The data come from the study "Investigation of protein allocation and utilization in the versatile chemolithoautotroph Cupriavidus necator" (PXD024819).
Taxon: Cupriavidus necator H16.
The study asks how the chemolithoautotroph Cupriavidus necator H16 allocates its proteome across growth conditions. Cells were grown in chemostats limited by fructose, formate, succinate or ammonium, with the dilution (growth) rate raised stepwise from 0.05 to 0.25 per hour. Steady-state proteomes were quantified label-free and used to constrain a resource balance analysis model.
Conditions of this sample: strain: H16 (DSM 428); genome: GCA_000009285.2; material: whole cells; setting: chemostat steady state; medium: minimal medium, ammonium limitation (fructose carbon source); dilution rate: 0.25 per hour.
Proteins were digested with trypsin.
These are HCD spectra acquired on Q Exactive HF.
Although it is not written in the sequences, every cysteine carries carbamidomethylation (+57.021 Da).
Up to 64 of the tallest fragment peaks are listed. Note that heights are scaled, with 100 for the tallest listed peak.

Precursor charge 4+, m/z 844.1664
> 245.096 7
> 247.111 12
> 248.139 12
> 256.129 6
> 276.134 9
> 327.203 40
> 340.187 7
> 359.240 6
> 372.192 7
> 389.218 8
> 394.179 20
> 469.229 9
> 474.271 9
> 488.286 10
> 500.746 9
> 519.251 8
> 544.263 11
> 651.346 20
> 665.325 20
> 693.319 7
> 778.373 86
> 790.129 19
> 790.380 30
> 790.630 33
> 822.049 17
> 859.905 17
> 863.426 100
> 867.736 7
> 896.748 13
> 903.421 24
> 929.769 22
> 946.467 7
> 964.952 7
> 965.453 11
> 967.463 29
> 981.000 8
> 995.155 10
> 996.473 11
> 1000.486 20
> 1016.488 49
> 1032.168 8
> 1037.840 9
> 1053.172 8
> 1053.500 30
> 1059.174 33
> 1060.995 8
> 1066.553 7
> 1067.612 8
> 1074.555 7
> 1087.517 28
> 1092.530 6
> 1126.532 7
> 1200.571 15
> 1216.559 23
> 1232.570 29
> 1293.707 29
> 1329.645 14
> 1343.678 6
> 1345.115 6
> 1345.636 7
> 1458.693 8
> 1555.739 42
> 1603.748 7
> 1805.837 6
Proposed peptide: VVQFLVSHPM(ox)VESVSYPELESHPDYELAR (prob. 0.99)
Molecular formula: C152H229N37O48S
Theoretical neutral mass: 3372.6336 Da
Share of listed intensity explained: 73%
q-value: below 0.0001
Protein match: O-Acetylhomoserine sulfhydrylase (metY1, Q0KC18)
Protein positions: 303-331
Species: Cupriavidus necator
Precursor neutral mass: 3372.636 Da
Residues the ladder does not order: P9-V11, S13-V14, P23-D24, L27-R29
Explained peaks:
int. PM(ox) 245.096
int. M(ox)V 247.111
int. QF-CO 248.139
int. QF 276.134
b3 327.203
int. PEL 340.187
y3 359.240
int. QFL 389.218
int. PELE 469.229
b4 474.271
y4 488.286
y8++ 500.746
y13+++ 519.251
y9++ 544.263
y5 651.346
y11++ 665.325
int. PELESH 693.319
y13++ 778.373
y21+++ 822.049
y14++ 859.905
y7 863.426
y22+++ 867.736
y23+++ 896.748
y15++ 903.421
y24+++ 929.769
y25+++ 967.463
y17++ 996.473
y8 1000.486
y26+++ 1016.488
y27+++ 1059.174
y18++ 1060.995
y9 1087.517
y21-CH4SO++ 1200.571
y10 1216.559
y21++ 1232.570
y11 1329.645
y12 1458.693
y13 1555.739
y15 1805.837